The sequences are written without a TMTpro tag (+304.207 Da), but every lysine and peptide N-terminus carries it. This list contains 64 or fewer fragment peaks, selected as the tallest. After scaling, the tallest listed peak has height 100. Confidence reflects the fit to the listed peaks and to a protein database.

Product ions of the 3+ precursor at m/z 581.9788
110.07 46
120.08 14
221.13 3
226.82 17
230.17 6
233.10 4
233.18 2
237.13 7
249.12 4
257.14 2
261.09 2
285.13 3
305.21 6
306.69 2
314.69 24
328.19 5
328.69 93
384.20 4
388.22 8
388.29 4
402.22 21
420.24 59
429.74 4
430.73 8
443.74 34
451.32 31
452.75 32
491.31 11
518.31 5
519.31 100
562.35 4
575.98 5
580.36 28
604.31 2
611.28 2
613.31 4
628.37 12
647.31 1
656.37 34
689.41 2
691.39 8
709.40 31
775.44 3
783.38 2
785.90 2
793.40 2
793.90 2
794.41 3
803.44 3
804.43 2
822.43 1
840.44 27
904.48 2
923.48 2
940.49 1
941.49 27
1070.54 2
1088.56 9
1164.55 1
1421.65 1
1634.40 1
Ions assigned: 451.32 (y1) | 580.36 (y2) | 709.40 (y3) | 840.44 (y4) | 941.49 (y5) | 1088.56 (y6) | 613.31 (y7^2) | 420.24 (b1) | 519.31 (b2) | 656.37 (b3) | 328.69 (b3^2) | 803.44 (b4) | 402.22 (b4^2) | 904.48 (b5) | 452.75 (b5^2) | 647.31 (b8^2) | 562.35 (y2-18) | 691.39 (y3-18) | 822.43 (y4-18) | 923.48 (y5-18) | 604.31 (y7-18^2) | 443.74 (b5-18^2) | 491.31 (a2) | 628.37 (a3) | 775.44 (a4) | 575.98 (prec-18^3) | 221.13 (int(FT-28)) | 233.10 (int(TM)) | 237.13 (int(VH)) | 249.12 (int(FT)) | 257.14 (int(HF-28)) | 261.09 (int(ME)) | 285.13 (int(HF)) | 384.20 (int(VHF)) | 110.07 (imm. H) | 120.08 (imm. F) | 305.21 (whole tag)
Proposed sequence: DVHFTMEEK
P(correct): 99%
Runners-up: -
Mods: only the fixed ones
Chemical formula: C65[13C]14H124N14[15N]4O23S
Monoisotopic mass: 1742.9159 Da
Explained intensity: 87%
Cleavages seen: 8 of 8
Source protein: Protein translocase subunit SecA (secA, Q6MR29)
Location: 249-257
Measured neutral mass: 1742.915 Da

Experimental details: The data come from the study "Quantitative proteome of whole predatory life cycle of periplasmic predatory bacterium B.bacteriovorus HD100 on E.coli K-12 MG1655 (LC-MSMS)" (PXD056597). The biological material was derived from Bdellovibrio bacteriovorus HD100. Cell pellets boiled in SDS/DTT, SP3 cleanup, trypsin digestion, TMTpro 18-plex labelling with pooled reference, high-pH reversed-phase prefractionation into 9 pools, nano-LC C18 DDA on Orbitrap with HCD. Sample details: strain: HD100 and K-12 MG1655; material: cell pellet; genotype: wild type; medium: Ca/HEPES buffer. The peptides result from digestion with trypsin. Instrument for these spectra: Orbitrap Fusion Lumos.